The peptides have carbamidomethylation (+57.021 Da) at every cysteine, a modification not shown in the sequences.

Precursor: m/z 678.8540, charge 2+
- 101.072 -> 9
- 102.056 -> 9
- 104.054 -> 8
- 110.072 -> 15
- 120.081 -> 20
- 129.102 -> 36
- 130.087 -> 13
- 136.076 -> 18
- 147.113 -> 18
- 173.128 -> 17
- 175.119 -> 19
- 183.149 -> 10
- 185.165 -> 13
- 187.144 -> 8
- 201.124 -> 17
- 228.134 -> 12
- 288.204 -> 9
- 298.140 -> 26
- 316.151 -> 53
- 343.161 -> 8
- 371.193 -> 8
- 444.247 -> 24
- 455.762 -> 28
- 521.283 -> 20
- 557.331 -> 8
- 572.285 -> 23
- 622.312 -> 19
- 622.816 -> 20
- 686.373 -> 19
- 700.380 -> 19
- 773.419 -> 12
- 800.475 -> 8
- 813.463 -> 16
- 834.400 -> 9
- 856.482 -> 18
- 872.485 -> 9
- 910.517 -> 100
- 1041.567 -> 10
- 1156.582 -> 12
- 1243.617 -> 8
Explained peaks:
- y1, 175.119
- y4, 572.285
- y5, 700.380
- y6, 813.463
- y7, 910.517
- y7^2, 455.762
- y8, 1041.567
- y8^2, 521.283
- y9, 1156.582
- y10, 1243.617
- y10^2, 622.312
- b2, 201.124
- b3, 316.151
- b3-H2O, 298.140
- a2, 173.128
- M immonium, 104.054
- F immonium, 120.081
- Y immonium, 136.076
- y10^2 isotope, 622.816
Sequence: LSDMPLKSFYR [almost certain]
Modifications: none; Calculated mass: 1355.6908 Da; Mass error: +2.0 ppm; Explained intensity: 63%; Protein match: UDP-glucose:glycoprotein glucosyltransferase 1 (UGGT1, Q9NYU2); Taxon: Homo sapiens; Measured neutral mass: 1355.693 Da

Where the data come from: The sample originates from Homo sapiens. Conditions of this sample: strain: HCC1937; material: cells; extract: HLA class I bound peptides (immunoprecipitation); method: Q Exactive. Fragmentation used: HCD.